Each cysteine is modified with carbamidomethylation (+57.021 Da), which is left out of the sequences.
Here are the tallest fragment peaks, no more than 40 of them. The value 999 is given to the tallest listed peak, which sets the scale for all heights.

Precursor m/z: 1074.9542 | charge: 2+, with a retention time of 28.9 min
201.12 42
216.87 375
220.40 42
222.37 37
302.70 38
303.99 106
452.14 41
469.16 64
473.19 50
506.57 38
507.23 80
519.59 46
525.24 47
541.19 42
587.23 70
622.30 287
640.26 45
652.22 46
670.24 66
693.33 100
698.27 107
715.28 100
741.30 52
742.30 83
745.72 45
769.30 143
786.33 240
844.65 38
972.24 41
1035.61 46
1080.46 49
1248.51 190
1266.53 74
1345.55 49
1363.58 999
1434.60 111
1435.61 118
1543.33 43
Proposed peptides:
* VEEDNQAPGEEEEAPSNAHP	highly likely
Formula: C87H129N25O39; Theoretical neutral mass: 2147.8879 Da; Precursor mass error: +2.7 ppm; Share of listed intensity explained: 68%
Fragment annotation: 1363.58 [y_13], 622.30 [y_6], 786.33 [b_7], 1248.51 [y_12-H2O], 769.30 [b_7-NH3], 1435.61 [y_14 isotope], 1434.60 [y_14], 698.27 [b_6-NH3], 693.33 [y_7], 715.28 [b_6], 507.23 [y_5-H2O], 1266.53 [y_12], 587.23 [b_5], 473.19 [b_4], 1080.46 [y_10], 1345.55 [y_13-H2O], 525.24 [y_5], 201.12 [a_2]

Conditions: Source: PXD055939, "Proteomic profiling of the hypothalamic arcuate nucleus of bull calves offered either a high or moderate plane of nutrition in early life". The sample under study is from Bos taurus. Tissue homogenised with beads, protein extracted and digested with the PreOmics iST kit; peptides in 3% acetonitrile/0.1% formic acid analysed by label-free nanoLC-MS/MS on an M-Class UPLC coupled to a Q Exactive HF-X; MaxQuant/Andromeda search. Recorded for this sample: material: hypothalamic arcuate nucleus. Digested with trypsin. Fragmentation by HCD.